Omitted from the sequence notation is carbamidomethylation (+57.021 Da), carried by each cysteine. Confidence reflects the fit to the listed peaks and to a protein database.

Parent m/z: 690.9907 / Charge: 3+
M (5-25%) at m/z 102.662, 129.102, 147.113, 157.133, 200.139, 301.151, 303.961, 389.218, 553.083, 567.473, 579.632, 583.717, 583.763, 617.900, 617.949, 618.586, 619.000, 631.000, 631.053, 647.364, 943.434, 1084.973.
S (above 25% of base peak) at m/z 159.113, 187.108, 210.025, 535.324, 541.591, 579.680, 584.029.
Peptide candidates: {"SVNLM(+15.99)EQNSNNSAMPYKK": "35%", "SVNLMEQNSNNSAM(+15.99)PYKK": "25%", "something else": "40%"}
Measured neutral mass: 2069.950 Da
Identified fragments (best match): 147.11 y1 +K; 535.32 y4 +PYK; 187.11 b2 +SV; 301.15 b3 +N; 129.10 y1-H2O; 159.11 a2; 389.22 internal PYK

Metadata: Material from Mus musculus was analysed. Sample conditions: strain: mHippoE-2; material: hippocampal cell line lysate; extract: RNA pulldown, streptavidin-agarose, biotin elution. Peptides were generated by digestion with trypsin. Data acquired on Q Exactive HF.